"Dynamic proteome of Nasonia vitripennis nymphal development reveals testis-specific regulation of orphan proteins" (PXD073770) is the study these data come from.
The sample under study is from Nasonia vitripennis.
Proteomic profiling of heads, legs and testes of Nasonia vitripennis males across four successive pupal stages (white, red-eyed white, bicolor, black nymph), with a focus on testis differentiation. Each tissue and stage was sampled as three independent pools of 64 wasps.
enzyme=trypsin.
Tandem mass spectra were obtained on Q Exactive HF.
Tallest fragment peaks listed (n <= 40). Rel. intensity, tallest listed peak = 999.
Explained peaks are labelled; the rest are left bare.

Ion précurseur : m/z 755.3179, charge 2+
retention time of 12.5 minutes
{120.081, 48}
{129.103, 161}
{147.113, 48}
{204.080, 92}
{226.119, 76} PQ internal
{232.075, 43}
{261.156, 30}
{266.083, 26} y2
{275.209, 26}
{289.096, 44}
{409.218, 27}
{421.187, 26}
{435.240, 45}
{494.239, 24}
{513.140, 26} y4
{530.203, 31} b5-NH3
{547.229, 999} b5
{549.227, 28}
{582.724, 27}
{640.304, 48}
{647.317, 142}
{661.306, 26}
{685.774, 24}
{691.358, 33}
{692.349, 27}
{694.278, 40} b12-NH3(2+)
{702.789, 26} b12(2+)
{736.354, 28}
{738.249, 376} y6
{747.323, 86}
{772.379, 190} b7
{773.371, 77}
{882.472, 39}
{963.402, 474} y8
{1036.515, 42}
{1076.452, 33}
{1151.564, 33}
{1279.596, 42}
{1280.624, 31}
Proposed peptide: RSGMDPKPQSC(cam)C(cam)S - 90%
PTMs: carbamidomethylation on C11 and carbamidomethylation on C12 | Error: +2.8 ppm | Measured neutral mass: 1508.621 Da | Order not fixed by the main ion series: R1-D5, P6-K7, P8-Q9, S10-C11
Probable second peptide in the scan: C(cam)AGADFNKPDC(cam)KK, charge 2, m/z 755.84; its peaks: 147.11 [y1], 232.08 [b2], 275.21 [y2], 289.10 [b3], 435.24 [y3], 647.32 [y5], 1076.45 [b10]